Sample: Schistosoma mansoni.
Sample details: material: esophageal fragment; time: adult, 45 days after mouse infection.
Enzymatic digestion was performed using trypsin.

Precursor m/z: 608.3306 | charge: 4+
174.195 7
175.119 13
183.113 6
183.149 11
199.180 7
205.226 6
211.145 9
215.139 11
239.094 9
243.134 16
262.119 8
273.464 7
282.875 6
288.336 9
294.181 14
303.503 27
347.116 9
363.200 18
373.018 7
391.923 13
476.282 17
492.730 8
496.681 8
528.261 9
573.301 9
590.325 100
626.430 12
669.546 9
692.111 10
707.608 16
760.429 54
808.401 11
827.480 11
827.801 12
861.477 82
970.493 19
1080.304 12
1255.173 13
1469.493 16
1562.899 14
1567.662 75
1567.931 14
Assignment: FHDKIDTLLEFPLTGLNLTSR, 90%
Mods: none
Monoisotopic mass: 2429.2955 Da
Matched intensity: 48%
Backbone bonds with an ion: 7 of 20
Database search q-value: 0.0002
Protein's organism: Schistosoma mansoni
Precursor neutral mass: 2429.293 Da
Order not shown by the fragments: F1-L8, L9-L13, G15-L16, T19-S20
Peak annotations: 175.119 -> y1, 183.149 -> PL-CO internal, 211.145 -> PL internal, 215.139 -> TL internal, 243.134 -> LE internal, 363.200 -> y3, 476.282 -> y4, 573.301 -> y5-NH3, 590.325 -> y5, 760.429 -> y7, 861.477 -> y8, 970.493 -> b8